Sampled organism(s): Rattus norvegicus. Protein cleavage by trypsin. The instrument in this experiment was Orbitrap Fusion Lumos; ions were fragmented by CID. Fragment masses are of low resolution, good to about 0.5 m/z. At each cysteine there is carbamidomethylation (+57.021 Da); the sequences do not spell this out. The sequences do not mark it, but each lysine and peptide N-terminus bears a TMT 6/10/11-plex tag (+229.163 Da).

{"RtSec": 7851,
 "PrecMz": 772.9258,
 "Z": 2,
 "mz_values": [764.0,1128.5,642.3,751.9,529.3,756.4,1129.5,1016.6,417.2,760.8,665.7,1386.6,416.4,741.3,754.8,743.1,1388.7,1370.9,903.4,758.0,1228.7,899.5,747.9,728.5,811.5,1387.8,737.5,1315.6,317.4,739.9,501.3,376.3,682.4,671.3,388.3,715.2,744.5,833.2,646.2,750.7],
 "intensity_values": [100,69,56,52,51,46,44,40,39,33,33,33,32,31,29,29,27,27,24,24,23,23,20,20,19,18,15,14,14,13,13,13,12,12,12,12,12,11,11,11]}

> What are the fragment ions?
417.2 → y3
646.2 → y5
903.4 → y7
1016.6 → y8
1228.7 → y10
317.4 → b1
416.4 → b2
529.3 → b3
642.3 → b4
899.5 → b6
1128.5 → b8
1370.9 → b10
388.3 → a2
501.3 → a3
764.0 → p-H2O 2+

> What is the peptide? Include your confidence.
{"SVLLEQNDLER": "99%"}

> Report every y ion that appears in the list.
y3, y5, y7, y8 and y10.

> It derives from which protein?
FAS-associated death domain protein (Fadd, Q8R2E7), residues 47 to 57.

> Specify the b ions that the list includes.
b1, b2, b3, b4, b6, b8 and b10.